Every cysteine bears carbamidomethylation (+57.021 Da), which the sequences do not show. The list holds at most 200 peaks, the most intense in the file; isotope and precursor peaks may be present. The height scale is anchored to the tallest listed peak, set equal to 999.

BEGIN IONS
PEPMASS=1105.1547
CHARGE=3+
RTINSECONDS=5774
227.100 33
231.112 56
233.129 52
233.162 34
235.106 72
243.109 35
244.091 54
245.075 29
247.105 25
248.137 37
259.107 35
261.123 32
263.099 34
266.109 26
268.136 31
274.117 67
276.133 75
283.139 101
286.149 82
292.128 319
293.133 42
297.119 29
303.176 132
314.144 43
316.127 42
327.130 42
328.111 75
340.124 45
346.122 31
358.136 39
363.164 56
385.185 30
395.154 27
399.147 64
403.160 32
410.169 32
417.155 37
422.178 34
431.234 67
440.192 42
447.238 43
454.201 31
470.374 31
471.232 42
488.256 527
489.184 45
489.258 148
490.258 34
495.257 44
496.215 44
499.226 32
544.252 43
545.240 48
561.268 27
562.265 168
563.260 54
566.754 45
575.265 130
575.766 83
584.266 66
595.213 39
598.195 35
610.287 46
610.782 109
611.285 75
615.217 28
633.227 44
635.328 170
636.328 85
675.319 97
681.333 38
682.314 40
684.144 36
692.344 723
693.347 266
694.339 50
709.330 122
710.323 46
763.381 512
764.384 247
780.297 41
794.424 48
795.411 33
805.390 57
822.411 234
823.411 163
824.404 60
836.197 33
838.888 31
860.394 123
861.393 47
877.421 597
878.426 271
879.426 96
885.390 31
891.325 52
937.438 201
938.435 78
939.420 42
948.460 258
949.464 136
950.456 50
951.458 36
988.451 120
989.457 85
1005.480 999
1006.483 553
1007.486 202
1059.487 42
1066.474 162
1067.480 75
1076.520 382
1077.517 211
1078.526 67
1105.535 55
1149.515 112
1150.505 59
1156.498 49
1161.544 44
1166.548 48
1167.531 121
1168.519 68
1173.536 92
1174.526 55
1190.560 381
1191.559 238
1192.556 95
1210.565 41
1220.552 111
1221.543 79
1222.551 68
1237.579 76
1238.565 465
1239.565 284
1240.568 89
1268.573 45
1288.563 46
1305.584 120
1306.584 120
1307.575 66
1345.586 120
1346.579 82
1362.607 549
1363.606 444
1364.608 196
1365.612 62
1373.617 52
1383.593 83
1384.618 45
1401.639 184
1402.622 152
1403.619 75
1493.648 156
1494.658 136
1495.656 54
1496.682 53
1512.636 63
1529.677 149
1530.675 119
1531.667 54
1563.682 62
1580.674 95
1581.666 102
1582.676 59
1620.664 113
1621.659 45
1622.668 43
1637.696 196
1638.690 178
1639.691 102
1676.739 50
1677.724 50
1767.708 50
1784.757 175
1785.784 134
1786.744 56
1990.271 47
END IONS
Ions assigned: 303.18 y2; 431.23 y3; 488.26 y4; 635.33 y5; 692.34 y6; 763.38 y7; 877.42 y8; 948.46 y9; 1005.48 y10; 1076.52 y11; 1190.56 y12; 1305.58 y13; 1362.61 y14; 1493.65 y15; 1580.67 y16; 1637.70 y17; 1784.76 y18; 447.24 b4; 562.27 b5; 709.33 b6; 822.41 b7; 937.44 b8; 1066.47 b9; 1167.53 b10; 584.27 b10++; 1238.57 b11; 1401.64 b12; 1529.68 b13; 1676.74 b14; 838.89 b14++; 286.15 y2-NH3; 471.23 y4-NH3; 675.32 y6-NH3; 860.39 y8-NH3; 988.45 y10-NH3; 1059.49 y11-NH3; 1173.54 y12-NH3; 1288.56 y13-NH3; 1345.59 y14-NH3; 1620.66 y17-NH3; 283.14 b3-NH3; 544.25 b5-H2O; 545.24 b5-NH3; 805.39 b7-NH3; 1149.52 b10-H2O; 575.27 b10-H2O++; 1220.55 b11-H2O; 610.78 b11-H2O++; 681.33 a6; 1210.57 a11; 235.11 internal-AY; 243.11 internal-NAG; 245.08 internal-N(deam)E; 248.14 internal-QF-CO; 276.13 internal-QF; 292.13 internal-YQ; 314.14 internal-GQQ; 328.11 internal-N(deam)ET-H2O; 346.12 internal-N(deam)ET; 358.14 internal-GDNA; 363.16 internal-AYQ; 410.17 internal-FDF; 496.22 internal-YQFG; 293.13 internal-YQ isotope; 489.26 y4 isotope; 490.26 y4 2nd isotope; 575.77 b10-H2O++ isotope; 611.29 b11-H2O++ isotope; 636.33 y5 isotope; 693.35 y6 isotope; 764.38 y7 isotope; 823.41 b7 isotope; 861.39 y8-NH3 isotope; 878.43 y8 isotope; 879.43 y8 2nd isotope; 938.44 b8 isotope; 949.46 y9 isotope; 989.46 y10-NH3 isotope; 1006.48 y10 isotope; 1007.49 y10 2nd isotope; 1067.48 b9 isotope; 1077.52 y11 isotope; 1078.53 y11 2nd isotope; 1191.56 y12 isotope; 1192.56 y12 2nd isotope; 1239.57 b11 isotope; 1240.57 b11 2nd isotope; 1306.58 y13 isotope; 1346.58 y14-NH3 isotope; 1363.61 y14 isotope; 1364.61 y14 2nd isotope; 1365.61 y14 3rd isotope; 1494.66 y15 isotope; 1495.66 y15 2nd isotope; 1530.68 b13 isotope; 1531.67 b13 2nd isotope; 1581.67 y16 isotope; 1582.68 y16 2nd isotope; 1621.66 y17-NH3 isotope; 1622.67 y17-NH3 2nd isotope; 1638.69 y17 isotope; 1639.69 y17 2nd isotope
Call: KGNFDFIN(deam)ETAYQFGSMGDNAGANAGFGQQR (firm, 99%)
Monoisotopic mass: 3312.4531 Da; Share of listed intensity explained: 82%; Backbone bonds with an ion: 26 of 30; Source protein: Alginate export domain-containing protein (NITMOv2_4425, A0A0K2GIM6); Species: Nitrospira moscoviensis; Measured neutral mass: 3312.442 Da; Order taken from the database: K1-F4, Q30-R31

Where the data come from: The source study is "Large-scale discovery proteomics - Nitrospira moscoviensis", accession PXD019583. Species sampled: Nitrospira moscoviensis. Recorded for this sample: run type: fraction series; strain: M-1; genome: NZ_CP011801.1; material: cells; medium: NOB mineral salts medium with nitrite; setting: membrane bioreactor, steady state; extract: soluble protein fraction, high pH reversed-phase fractionated; fraction: high pH fraction 6. The protein sample was treated with trypsin for digestion. Acquired on Q Exactive.